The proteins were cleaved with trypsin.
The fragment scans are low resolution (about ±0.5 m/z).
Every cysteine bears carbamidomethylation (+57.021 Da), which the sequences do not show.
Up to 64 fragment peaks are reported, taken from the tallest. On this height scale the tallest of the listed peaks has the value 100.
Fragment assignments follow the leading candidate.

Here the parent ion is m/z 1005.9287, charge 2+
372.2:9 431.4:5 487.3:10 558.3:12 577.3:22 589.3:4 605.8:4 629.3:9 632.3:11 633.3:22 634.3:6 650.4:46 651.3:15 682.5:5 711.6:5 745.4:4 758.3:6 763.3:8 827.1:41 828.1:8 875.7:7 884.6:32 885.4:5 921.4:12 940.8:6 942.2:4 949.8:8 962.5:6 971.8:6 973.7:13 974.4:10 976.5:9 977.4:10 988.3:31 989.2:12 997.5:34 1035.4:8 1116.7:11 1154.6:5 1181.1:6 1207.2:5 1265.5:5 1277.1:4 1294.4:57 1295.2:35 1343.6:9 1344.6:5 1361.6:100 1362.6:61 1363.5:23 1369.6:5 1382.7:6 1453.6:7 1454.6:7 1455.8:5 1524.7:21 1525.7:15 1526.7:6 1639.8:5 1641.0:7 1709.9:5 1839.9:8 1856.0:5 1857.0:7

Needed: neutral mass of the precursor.
2009.843 Da [(m/z − 1.00728) × 2].

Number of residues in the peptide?
16 residues long.

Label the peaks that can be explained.
y11: 1361.6
y11+i: 1362.6
b5: 650.4
y13²⁺: 827.1
y14²⁺: 884.6
b5-NH3: 633.3
y12: 1524.7
y12+i: 1525.7
b5+i: 651.3
y4: 558.3
y7: 921.4
b5-H2O: 632.3
b4: 487.3
y3: 372.2
y5: 629.3
y11-H2O: 1343.6
b8: 976.5
y8: 1035.4
b12: 1453.6
b12+i: 1454.6
b13+i: 1641.0
b15+i: 1857.0
b5-NH3+i: 634.3
y6: 758.3
b11: 1382.7
b13: 1639.8
b14-NH3: 1709.9
b15: 1856.0

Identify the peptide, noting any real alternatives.
NEDKYPTQNYEAWSEH (almost certain, 99%)

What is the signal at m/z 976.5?
The annotation at m/z 976.5 is b8, which stands for the first 8 residues (NEDKYPTQ), charge 1+.

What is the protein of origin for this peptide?
2-oxoisovalerate dehydrogenase subunit alpha (CGI_10024793, K1S4J4), residues 420 to 435 (other genes whose proteins hold it: 1).

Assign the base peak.
At m/z 1361.6: y11, corresponding to the last 11 residues (PTQNYEAWSEH), charge 1+.